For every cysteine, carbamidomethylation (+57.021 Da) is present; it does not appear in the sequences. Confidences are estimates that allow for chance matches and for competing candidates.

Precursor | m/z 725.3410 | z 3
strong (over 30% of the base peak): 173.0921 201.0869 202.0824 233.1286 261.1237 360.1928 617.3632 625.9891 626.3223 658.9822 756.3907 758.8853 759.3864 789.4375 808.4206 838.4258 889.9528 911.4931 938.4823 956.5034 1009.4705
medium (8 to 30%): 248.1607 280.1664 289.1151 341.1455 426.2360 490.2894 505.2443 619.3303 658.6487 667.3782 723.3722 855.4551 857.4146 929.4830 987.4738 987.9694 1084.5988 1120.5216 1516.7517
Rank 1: AEPYVAS[Phospho]EYKTVHEELTK
Probability: 0.99
Close rivals: none
Modifications: phosphorylation on S7
Calculated monoisotopic mass: 2172.9980 Da
Precursor error: +1.4 ppm
Explained intensity: 69%
Bond coverage: 9 of 17
Ion assignments: 173.0921 -> a2, 201.0869 -> b2, 233.1286 -> int(PY-CO), 248.1607 -> y2, 261.1237 -> int(PY), 360.1928 -> int(PYV), 490.2894 -> y4, 619.3303 -> y5, 658.6487 -> y16^3, 658.9822 -> y16^3 M+1, 723.3722 -> y12-H3PO4^2, 756.3907 -> y6, 758.8853 -> y13-H3PO4^2, 759.3864 -> y13-H3PO4^2 M+1, 808.4206 -> y14-H3PO4^2, 838.4258 -> y7-NH3, 855.4551 -> y7, 857.4146 -> y14^2, 889.9528 -> y15-H3PO4^2, 938.4823 -> y8-H2O, 956.5034 -> y8, 987.4738 -> y16^2, 987.9694 -> y16^2 M+1, 1084.5988 -> y9, 1120.5216 -> b10-H3PO4, 1516.7517 -> y13-H3PO4

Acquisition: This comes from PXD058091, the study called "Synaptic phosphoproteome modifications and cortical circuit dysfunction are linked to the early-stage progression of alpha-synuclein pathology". The sample was taken from Mus musculus. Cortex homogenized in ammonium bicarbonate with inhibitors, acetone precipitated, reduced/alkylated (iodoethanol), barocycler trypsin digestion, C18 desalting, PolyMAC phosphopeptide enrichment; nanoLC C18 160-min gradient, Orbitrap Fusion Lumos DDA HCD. The sample: strain: C57; material: sensorimotor cortex homogenate; treatment: alpha-synuclein preformed fibrils; time: 3 months post-injection; extract: phosphopeptide enrichment (PolyMAC). Protease used: trypsin. Spectra were recorded on Orbitrap Fusion Lumos using HCD fragmentation.